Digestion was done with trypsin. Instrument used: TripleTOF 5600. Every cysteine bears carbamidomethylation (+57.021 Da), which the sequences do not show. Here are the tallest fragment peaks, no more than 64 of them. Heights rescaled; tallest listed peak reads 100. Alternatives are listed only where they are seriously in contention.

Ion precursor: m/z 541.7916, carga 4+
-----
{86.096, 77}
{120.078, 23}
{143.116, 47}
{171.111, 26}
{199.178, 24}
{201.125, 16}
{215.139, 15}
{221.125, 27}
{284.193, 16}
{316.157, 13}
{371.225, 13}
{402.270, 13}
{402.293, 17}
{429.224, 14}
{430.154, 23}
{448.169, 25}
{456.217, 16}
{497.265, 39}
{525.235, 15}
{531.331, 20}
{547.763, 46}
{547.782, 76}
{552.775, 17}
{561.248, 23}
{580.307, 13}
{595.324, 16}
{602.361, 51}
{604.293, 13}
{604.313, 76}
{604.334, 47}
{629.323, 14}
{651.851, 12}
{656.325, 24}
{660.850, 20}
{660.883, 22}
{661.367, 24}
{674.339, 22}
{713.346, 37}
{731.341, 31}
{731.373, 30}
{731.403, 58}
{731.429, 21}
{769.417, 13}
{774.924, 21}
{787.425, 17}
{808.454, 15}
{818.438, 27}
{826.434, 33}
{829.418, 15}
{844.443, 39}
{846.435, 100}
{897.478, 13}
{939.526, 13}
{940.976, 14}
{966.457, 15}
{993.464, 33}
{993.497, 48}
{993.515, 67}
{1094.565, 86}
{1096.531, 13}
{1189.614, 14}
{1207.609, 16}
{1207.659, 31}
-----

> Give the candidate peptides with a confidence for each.
1. GILSGTSDLLLTFDEAEVRK: confident

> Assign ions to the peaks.
531.331 [y4+], 602.361 [y5+], 731.403 [y6+], 846.435 [y7+], 993.497 [y8+], 1094.565 [y9+], 547.782 [y9++], 1207.609 [y10+], 604.313 [y10++], 660.850 [y11++], 774.924 [y13++], 818.438 [y14++], 897.478 [y16++], 940.976 [y17++], 171.111 [b2+], 284.193 [b3+], 371.225 [b4+], 844.443 [b9+], 829.418 [y7-NH3+], 1189.614 [y10-H2O+], 595.324 [y10-H2O++], 651.851 [y11-H2O++], 713.346 [b8-H2O+], 826.434 [b9-H2O+], 939.526 [b10-H2O+], 143.116 [a2+], 201.125 [internal LS], 215.139 [internal LT], 86.096 [immonium L/I], 120.078 [immonium F]

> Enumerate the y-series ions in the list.
y4, y5, y6, y7, y8, y9, y10, y11, y13, y14, y16 and y17.

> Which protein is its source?
Vinculin (VCL, P18206), residues 114 to 133.

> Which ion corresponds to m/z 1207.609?
Ion y10+ is the peak at m/z 1207.609: the last 10 residues (LTFDEAEVRK), charge 1+.